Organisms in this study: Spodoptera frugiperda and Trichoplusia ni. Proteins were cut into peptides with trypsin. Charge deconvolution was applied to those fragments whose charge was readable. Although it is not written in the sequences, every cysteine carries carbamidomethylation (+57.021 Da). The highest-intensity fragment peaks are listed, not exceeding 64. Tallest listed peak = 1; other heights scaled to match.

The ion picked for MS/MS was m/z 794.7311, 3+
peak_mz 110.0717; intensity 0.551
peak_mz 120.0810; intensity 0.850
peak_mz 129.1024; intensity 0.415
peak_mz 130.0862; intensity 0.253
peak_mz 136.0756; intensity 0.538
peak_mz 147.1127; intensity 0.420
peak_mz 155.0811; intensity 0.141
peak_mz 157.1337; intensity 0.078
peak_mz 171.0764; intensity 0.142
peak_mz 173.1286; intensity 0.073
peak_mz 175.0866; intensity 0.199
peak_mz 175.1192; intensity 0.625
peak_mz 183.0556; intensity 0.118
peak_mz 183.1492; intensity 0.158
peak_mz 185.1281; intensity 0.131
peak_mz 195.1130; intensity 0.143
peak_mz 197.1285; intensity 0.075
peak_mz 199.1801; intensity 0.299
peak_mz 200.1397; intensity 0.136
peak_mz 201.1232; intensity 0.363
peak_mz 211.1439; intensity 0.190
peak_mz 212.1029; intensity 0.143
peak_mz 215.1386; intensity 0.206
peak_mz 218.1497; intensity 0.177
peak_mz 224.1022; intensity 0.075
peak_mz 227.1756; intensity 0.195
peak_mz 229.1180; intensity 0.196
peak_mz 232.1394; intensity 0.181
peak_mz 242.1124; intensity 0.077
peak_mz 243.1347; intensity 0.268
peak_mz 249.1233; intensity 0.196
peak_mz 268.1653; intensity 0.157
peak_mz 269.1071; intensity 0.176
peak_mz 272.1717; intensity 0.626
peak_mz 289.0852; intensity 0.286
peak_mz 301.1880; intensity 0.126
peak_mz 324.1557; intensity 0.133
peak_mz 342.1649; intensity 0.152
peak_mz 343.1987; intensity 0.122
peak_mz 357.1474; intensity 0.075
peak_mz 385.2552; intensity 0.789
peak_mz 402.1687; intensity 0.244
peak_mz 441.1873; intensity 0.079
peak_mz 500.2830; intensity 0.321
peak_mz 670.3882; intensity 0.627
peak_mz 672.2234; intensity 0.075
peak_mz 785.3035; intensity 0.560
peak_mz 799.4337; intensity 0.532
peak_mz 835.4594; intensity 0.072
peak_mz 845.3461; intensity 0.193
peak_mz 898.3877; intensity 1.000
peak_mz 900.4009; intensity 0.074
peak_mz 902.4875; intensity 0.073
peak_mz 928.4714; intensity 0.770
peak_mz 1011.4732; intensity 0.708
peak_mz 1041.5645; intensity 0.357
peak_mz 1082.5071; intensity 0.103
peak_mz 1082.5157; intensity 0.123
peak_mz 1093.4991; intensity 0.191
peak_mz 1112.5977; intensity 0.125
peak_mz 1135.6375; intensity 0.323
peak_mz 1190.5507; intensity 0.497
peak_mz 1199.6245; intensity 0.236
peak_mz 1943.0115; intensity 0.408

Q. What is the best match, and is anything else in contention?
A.
1. MHECNLLLATSALEEGIDLPR (confident, 99%)

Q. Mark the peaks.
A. 898.3877 = b7, 385.2552 = y3, 928.4714 = y8, 1011.4732 = b8, 670.3882 = y6, 272.1717 = y2, 175.1192 = y1, 785.3035 = b6, 110.0717 = immonium H, 799.4337 = y7, 201.1232 = int. ID-CO, 1041.5645 = y9, 500.2830 = y4, 199.1801 = int. LL-CO, 243.1347 = int. LE, 1199.6245 = y11, 215.1386 = int. LE-CO, 229.1180 = int. ID, 227.1756 = int. LL, 211.1439 = int. LP, 269.1071 = b2, 183.1492 = int. LP-CO, 185.1281 = int. LA, 1112.5977 = y10, 1082.5157 = b9, 441.1873 = b7-NH3++, 157.1337 = int. LA-CO, 672.2234 = b5

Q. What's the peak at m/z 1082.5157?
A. At m/z 1082.5157: b9, corresponding to the first 9 residues (MHECNLLLA), charge 1+.

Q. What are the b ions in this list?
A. b2, b5, b6, b7, b8 and b9.